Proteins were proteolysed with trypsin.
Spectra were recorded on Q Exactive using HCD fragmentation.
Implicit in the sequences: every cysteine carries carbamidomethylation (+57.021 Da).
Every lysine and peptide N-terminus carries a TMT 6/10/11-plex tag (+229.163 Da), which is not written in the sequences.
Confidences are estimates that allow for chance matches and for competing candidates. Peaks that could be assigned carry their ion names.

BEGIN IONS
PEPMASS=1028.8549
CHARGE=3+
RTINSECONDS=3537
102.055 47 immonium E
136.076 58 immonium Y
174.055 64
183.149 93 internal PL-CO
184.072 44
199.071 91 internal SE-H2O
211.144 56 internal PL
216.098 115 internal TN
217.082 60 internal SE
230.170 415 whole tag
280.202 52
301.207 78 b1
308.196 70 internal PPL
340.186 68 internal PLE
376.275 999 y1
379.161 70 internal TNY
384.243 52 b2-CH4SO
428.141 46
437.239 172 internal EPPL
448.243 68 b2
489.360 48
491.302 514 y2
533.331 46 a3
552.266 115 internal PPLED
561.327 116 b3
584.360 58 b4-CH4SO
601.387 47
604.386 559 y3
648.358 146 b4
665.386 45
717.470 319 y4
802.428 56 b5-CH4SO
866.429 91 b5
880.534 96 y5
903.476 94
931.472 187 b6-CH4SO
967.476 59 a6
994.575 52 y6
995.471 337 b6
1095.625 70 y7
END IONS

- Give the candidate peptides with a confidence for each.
  AM[+15.9949]LSW[+31.9898]EPPLEDGGSEITNYIIDK, probability 90%

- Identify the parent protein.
  Titin (Ttn, A2ASS6), residues 21194 to 21216.

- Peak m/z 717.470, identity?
  The signal at m/z 717.470 is annotated y4: the last 4 residues (IIDK), charge 1+.